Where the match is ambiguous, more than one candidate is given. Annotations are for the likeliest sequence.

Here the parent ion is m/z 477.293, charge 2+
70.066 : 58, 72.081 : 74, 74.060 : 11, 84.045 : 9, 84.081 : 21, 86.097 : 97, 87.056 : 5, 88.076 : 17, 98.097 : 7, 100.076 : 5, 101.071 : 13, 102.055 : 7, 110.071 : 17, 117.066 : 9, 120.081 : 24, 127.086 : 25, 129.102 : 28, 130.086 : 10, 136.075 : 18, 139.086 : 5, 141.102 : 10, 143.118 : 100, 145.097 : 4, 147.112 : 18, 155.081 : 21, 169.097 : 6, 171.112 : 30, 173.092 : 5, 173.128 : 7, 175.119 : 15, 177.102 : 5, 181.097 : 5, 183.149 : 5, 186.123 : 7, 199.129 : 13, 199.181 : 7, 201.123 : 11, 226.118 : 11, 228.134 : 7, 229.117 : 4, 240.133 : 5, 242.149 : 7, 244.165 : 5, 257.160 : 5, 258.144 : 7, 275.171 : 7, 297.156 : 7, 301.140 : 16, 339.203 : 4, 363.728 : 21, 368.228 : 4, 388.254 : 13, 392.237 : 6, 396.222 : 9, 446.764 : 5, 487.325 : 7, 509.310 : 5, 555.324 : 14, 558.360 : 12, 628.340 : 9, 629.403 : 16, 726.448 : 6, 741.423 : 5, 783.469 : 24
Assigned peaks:
  70.07 Imm-P
  72.08 Imm-V
  84.05 Imm-Q-NH3
  84.08 Imm-K-NH3
  86.10 Imm-L/I
  101.07 Imm-Q
  127.09 internal-GP-CO
  129.10 y1-H2O
  130.09 y1-NH3
  141.10 internal-PA-CO
  143.12 a2
  147.11 y1
  155.08 internal-GP
  169.10 internal-PA
  171.11 b2
  226.12 internal-GPA
  228.13 b3
  240.13 internal-PAA
  242.15 internal-IQ
  257.16 y2-H2O
  258.14 y2-NH3
  275.17 y2
  297.16 internal-GPAA
  339.20 internal-PAAV
  363.73 y7^2
  368.23 a5
  388.25 y3
  392.24 y8^2
  396.22 b5
  487.33 y4
  558.36 y5
  629.40 y6
  726.45 y7
  783.47 y8
Sequences that fit:
  AVGPAAVIQK 99%
Theoretical neutral mass: 952.5706 Da
Backbone bonds with an ion: 8 of 9
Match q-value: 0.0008
Order taken from the database: A1-V2

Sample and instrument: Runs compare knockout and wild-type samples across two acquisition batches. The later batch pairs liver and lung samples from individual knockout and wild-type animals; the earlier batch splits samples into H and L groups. Sample details: material: liver. Proteins were digested with trypsin. Acquired with HCD fragmentation.